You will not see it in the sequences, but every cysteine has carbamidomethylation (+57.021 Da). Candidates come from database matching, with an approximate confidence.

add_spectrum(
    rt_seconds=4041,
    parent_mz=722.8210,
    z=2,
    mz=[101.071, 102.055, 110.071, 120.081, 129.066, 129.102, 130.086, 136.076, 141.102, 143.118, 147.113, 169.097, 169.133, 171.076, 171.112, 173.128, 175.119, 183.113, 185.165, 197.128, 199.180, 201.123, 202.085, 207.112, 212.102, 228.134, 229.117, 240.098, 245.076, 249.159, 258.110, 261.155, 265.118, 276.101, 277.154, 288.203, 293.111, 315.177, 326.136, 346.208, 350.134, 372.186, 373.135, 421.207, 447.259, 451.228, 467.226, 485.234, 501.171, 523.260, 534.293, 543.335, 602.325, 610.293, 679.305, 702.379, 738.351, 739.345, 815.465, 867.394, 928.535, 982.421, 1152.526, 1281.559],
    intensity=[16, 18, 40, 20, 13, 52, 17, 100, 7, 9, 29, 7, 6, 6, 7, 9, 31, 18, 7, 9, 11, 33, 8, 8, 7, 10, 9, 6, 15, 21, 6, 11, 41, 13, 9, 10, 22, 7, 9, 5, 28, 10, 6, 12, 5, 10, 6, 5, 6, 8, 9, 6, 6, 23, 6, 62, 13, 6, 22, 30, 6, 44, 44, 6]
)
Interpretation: YEGLDEQSFNSR
ID confidence: 99%
Modified residues: none | Calculated mass: 1443.6266 Da | Error: +0.6 ppm | Cleavages seen: 9 of 11 | From protein: Putative nucleobindin (A0A3Q0KNY1) | Location: 228-239 | Measured neutral mass: 1443.627 Da | Residues the ladder does not order: F9-S11
What each peak is: 175.119 -> y(1) | 523.260 -> y(4) | 610.293 -> y(5) | 738.351 -> y(6) | 867.394 -> y(7) | 982.421 -> y(8) | 1152.526 -> y(10) | 1281.559 -> y(11) | 293.111 -> b(2) | 350.134 -> b(3) | 265.118 -> a(2) | 373.135 -> int(DEQ) | 101.071 -> imm Q | 102.055 -> imm E | 120.081 -> imm F | 136.076 -> imm Y
Likely also present: GAM(ox)QNIIPASTGAAK, 2+, precursor 723.38. Ions: 129.066 -> b(2) | 147.113 -> y(1) | 276.101 -> b(3) | 346.208 -> y(4) | 447.259 -> y(5) | 702.379 -> y(8) | 815.465 -> y(9)

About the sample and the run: Biological source: Schistosoma mansoni. Sample conditions: material: male head; time: adult, 45 days after mouse infection; sex: male. Digestion of the proteins employed trypsin.